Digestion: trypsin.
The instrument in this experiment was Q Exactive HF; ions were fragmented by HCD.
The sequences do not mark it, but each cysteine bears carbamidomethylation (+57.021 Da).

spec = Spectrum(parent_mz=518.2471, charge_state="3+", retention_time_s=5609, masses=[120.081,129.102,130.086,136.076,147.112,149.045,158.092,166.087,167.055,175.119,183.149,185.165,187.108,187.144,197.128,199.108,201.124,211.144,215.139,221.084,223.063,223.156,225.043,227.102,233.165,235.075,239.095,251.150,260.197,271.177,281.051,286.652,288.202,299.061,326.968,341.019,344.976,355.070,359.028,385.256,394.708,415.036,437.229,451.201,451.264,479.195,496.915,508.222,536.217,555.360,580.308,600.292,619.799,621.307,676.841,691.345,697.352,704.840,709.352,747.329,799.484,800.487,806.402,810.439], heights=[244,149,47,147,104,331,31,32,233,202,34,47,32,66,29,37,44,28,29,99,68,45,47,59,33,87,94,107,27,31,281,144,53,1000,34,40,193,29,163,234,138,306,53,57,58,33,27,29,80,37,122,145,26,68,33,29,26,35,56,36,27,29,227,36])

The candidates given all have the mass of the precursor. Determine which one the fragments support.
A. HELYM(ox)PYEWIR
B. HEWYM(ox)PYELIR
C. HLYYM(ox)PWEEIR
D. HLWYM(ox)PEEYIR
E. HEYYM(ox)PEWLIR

Answer D: HLWYM(ox)PEEYIR.

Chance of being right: 99%
Matched peaks: 136.076 (immonium Y); 158.092 (y1-NH3); 175.119 (y1); 223.156 (a2); 251.150 (b2); 271.177 (y2-NH3); 288.202 (y2); 437.229 (b3); 451.264 (y3); 496.915 (precursor-CH4SO^3+); 580.308 (y4); 600.292 (b4); 691.345 (y5-H2O); 709.352 (y5); 747.329 (b5); 806.402 (y6)